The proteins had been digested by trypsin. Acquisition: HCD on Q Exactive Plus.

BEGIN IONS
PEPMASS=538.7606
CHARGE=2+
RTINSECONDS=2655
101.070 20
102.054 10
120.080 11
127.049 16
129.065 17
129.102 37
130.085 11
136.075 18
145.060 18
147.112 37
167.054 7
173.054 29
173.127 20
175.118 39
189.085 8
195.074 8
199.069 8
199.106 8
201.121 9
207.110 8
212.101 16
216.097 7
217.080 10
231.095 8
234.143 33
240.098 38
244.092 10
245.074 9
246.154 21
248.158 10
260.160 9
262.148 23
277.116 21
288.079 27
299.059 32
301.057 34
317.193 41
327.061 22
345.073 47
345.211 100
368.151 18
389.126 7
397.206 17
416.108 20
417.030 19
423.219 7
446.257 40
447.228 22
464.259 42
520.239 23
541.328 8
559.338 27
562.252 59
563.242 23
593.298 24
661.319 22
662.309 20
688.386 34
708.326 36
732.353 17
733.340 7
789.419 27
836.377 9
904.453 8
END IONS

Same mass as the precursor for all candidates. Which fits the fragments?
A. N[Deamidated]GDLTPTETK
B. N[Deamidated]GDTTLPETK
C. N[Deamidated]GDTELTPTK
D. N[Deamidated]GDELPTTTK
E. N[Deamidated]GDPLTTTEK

Candidate C: N[Deamidated]GDTELTPTK.

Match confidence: very high
Ion assignments: 102.054 [imm E] | 129.102 [y1-H2O] | 130.085 [y1-NH3] | 145.060 [a2] | 147.112 [y1] | 173.054 [b2] | 248.158 [y2] | 288.079 [b3] | 345.211 [y3] | 389.126 [b4] | 446.257 [y4] | 541.328 [y5-H2O] | 559.338 [y5] | 688.386 [y6] | 789.419 [y7] | 904.453 [y8]